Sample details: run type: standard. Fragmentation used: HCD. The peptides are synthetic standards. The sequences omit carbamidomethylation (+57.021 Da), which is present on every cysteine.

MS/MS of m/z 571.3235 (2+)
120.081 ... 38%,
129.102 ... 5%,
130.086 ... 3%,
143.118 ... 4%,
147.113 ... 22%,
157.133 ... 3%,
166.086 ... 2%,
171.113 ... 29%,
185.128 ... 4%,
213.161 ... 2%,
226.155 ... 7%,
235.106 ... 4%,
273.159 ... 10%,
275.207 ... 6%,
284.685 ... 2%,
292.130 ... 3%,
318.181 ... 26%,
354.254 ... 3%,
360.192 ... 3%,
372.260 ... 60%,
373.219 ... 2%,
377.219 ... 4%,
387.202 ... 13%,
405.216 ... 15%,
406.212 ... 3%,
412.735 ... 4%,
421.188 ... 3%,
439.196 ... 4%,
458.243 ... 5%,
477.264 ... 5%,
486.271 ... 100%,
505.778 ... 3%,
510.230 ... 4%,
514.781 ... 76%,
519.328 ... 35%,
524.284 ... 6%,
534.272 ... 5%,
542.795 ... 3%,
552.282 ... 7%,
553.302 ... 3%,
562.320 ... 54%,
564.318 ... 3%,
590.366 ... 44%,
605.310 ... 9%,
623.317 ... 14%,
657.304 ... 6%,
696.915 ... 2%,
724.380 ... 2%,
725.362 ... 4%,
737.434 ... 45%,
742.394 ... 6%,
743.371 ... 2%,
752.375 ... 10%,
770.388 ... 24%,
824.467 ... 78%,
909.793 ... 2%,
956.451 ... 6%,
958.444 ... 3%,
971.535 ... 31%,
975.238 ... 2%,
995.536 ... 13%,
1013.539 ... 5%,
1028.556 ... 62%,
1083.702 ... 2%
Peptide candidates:
  IGFSFAFPKK	99%
Mods: none | Formula: C58H84N12O12 | Monoisotopic mass: 1140.6332 Da | Precursor mass error: -0.6 ppm | Matched intensity: 91% | Backbone bonds with an ion: 9 of 9 | Order taken from the database: none
Fragment ions:
120.081 ... 38% immonium F,
129.102 ... 5% y_1-H2O+,
130.086 ... 3% y_1-NH3+,
143.118 ... 4% a_2+,
147.113 ... 22% y_1+,
157.133 ... 3% ?,
166.086 ... 2% ?,
171.113 ... 29% b_2+,
185.128 ... 4% ?,
213.161 ... 2% ?,
226.155 ... 7% PK internal,
235.106 ... 4% FS internal,
273.159 ... 10% ?,
275.207 ... 6% y_2+,
284.685 ... 2% ?,
292.130 ... 3% GFS internal,
318.181 ... 26% b_3+,
354.254 ... 3% ?,
360.192 ... 3% ?,
372.260 ... 60% y_3+,
373.219 ... 2% ?,
377.219 ... 4% a_4+,
387.202 ... 13% b_4-H2O+,
405.216 ... 15% b_4+,
406.212 ... 3% ?,
412.735 ... 4% y_7++,
421.188 ... 3% ?,
439.196 ... 4% GFSF internal,
458.243 ... 5% ?,
477.264 ... 5% y_8-H2O++,
486.271 ... 100% y_8++,
505.778 ... 3% y_9-H2O++,
510.230 ... 4% ?,
514.781 ... 76% y_9++,
519.328 ... 35% y_4+,
524.284 ... 6% a_5+,
534.272 ... 5% b_5-H2O+,
542.795 ... 3% ?,
552.282 ... 7% b_5+,
553.302 ... 3% ?,
562.320 ... 54% prec-H2O++,
564.318 ... 3% ?,
590.366 ... 44% y_5+,
605.310 ... 9% b_6-H2O+,
623.317 ... 14% b_6+,
657.304 ... 6% ?,
696.915 ... 2% ?,
724.380 ... 2% ?,
725.362 ... 4% ?,
737.434 ... 45% y_6+,
742.394 ... 6% a_7+,
743.371 ... 2% ?,
752.375 ... 10% b_7-H2O+,
770.388 ... 24% b_7+,
824.467 ... 78% y_7+,
909.793 ... 2% ?,
956.451 ... 6% ?,
958.444 ... 3% ?,
971.535 ... 31% y_8+,
975.238 ... 2% ?,
995.536 ... 13% b_9+,
1013.539 ... 5% ?,
1028.556 ... 62% y_9+,
1083.702 ... 2% ?